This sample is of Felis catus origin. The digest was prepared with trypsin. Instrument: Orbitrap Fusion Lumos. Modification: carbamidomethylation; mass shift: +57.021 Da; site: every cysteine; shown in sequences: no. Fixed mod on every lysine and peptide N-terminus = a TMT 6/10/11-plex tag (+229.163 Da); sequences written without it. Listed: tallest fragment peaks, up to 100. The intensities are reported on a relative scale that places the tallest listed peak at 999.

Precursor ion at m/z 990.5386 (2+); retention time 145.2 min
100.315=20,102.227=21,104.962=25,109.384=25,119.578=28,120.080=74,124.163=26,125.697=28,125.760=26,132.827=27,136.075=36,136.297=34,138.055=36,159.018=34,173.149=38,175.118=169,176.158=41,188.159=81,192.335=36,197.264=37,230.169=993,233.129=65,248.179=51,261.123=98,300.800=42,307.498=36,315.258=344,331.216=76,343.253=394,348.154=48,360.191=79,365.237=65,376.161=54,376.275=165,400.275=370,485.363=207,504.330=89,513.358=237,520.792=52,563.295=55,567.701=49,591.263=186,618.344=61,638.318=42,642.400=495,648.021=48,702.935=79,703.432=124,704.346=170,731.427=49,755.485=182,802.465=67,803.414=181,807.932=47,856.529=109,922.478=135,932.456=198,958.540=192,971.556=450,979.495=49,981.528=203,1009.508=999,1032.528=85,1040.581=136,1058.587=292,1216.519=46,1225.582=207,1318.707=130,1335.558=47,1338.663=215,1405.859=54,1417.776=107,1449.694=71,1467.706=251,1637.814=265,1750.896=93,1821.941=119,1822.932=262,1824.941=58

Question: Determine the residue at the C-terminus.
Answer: Arginine [R].

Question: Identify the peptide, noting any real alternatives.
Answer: IGIELTDSPYVVASMR
Match probability: 99%

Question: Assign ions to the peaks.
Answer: y9 (1009.508), tag ion (230.169), b4 (642.400), b7 (971.556), b1 (343.253), b2 (400.275), a1 (315.258), b8 (1058.587), y15 (1637.814), y13 (1467.706), b3 (513.358), y12 (1338.663), a3 (485.363), y11 (1225.582), precursor-18^2 (981.528), b5 (755.485), y1 (175.118), b8-18 (1040.581), y8 (922.478), b10 (1318.707), b6 (856.529), b11 (1417.776), int PY (261.123), int PYV (360.191), y13-18 (1449.694), int PY-28 (233.129), y5 (563.295), y3-17 (376.161), int SPY (348.154), imm Y (136.075)

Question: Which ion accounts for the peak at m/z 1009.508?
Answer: The ion y9 gives the peak at m/z 1009.508; it corresponds to the last 9 residues (SPYVVASMR), charge 1+.

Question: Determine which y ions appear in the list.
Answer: y1, y5, y8, y9, y11, y12, y13 and y15.

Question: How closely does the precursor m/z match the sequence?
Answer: Taking 990.5373 as the calculated m/z, the error equals +1.3 ppm.